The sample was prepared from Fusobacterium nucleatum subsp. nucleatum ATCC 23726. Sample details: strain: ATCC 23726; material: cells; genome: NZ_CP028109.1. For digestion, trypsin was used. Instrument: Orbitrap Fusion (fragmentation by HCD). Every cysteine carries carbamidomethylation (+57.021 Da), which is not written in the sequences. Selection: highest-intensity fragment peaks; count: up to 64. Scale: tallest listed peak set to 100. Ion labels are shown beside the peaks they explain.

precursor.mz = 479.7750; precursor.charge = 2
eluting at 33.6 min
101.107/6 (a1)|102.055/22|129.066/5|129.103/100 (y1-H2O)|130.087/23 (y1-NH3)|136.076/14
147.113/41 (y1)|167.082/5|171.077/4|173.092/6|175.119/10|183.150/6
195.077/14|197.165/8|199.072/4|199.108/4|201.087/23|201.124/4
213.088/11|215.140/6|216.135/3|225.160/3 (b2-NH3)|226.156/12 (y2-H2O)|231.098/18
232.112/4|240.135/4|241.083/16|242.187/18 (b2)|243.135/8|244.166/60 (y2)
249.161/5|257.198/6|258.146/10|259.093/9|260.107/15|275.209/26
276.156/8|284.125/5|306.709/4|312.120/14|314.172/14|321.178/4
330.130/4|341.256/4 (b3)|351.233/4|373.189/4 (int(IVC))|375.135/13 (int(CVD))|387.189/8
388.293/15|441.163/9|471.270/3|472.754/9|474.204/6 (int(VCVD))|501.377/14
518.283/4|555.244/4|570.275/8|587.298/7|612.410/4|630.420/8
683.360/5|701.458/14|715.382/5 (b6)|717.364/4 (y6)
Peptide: KIVCVDPK (near certain)
Mods: only the fixed ones; Chemical formula: C42H75N11O12S; Theoretical neutral mass: 957.5317 Da; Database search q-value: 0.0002; Organism: Fusobacterium nucleatum
Further peaks fit a co-eluting peptide: EEAEILKK (2+, m/z 480.27): b2 259.09, y2 275.21, b3 330.13, y3 388.29, y4 501.38, y5 630.42, y6 701.46